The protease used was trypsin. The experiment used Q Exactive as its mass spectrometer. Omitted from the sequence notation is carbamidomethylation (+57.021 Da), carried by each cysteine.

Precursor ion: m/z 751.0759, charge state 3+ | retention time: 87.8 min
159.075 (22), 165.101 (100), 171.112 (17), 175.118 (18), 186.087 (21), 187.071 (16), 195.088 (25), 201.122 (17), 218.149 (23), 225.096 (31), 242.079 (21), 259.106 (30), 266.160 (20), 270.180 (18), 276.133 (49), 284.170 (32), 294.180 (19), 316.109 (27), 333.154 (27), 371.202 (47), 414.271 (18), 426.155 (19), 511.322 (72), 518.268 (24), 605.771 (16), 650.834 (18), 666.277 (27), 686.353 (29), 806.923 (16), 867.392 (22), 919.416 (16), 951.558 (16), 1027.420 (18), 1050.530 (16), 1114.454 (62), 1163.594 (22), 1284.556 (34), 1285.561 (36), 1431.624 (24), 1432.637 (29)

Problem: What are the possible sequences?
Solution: HGQDLDLASLIHAIQQPPVAK (99%)

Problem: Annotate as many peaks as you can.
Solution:
511.322 → y5
276.133 → b5 2+
686.353 → b13 2+
666.277 → b6
195.088 → b2
218.149 → y2
1163.594 → b11
294.180 → int PPV
650.834 → b12 2+
414.271 → y4
201.122 → y2-NH3
1050.530 → b10
806.923 → b15 2+
919.416 → b9-H2O
951.558 → y9